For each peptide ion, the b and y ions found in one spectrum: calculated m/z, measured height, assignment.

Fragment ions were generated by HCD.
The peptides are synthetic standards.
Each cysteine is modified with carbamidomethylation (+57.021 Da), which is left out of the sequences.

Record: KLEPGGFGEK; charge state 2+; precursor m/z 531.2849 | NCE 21
147.113 : 138 y1,
242.186 : 276 b2,
276.155 : 23 y2,
333.177 : 46 y3,
346.174 : 23 y7^2,
371.229 : 689 b3,
467.237 : 23 y9^2,
594.288 : 34 y6,
691.341 : 999 y7,
729.393 : 23 b7,
786.414 : 23 b8,
820.384 : 540 y8,
915.457 : 126 b9,
933.468 : 666 y9

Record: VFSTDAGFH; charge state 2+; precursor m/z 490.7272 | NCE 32
156.077 : 899 y1,
247.144 : 310 b2,
303.145 : 260 y2,
334.176 : 30 b3,
360.167 : 240 y3,
431.204 : 410 y4,
546.231 : 210 y5,
647.278 : 260 y6,
734.310 : 999 y7,
881.379 : 260 y8

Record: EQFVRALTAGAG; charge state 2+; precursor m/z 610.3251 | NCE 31
147.076 : 849 y2,
204.098 : 490 y3,
258.108 : 539 b2,
275.135 : 230 y4,
366.195 : 30 b6^2,
376.183 : 190 y5,
405.177 : 100 b3,
422.737 : 60 b7^2,
473.261 : 180 b8^2,
508.780 : 80 b9^2,
537.291 : 160 b10^2,
660.346 : 110 b5,
716.405 : 380 y8,
731.383 : 180 b6,
815.473 : 290 y9,
844.468 : 509 b7,
945.515 : 440 b8,
962.542 : 999 y10,
1016.552 : 490 b9,
1073.574 : 819 b10

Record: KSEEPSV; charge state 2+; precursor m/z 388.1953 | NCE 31
118.086 : 789 y1,
205.118 : 290 y2,
216.134 : 110 b2,
286.140 : 20 b5^2,
302.171 : 160 y3,
345.177 : 140 b3,
474.219 : 999 b4,
571.272 : 90 b5,
658.304 : 230 b6

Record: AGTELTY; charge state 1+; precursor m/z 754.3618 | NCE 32
182.081 : 161 y1,
230.114 : 660 b3,
283.129 : 677 y2,
359.156 : 999 b4,
472.240 : 435 b5,
573.288 : 306 b6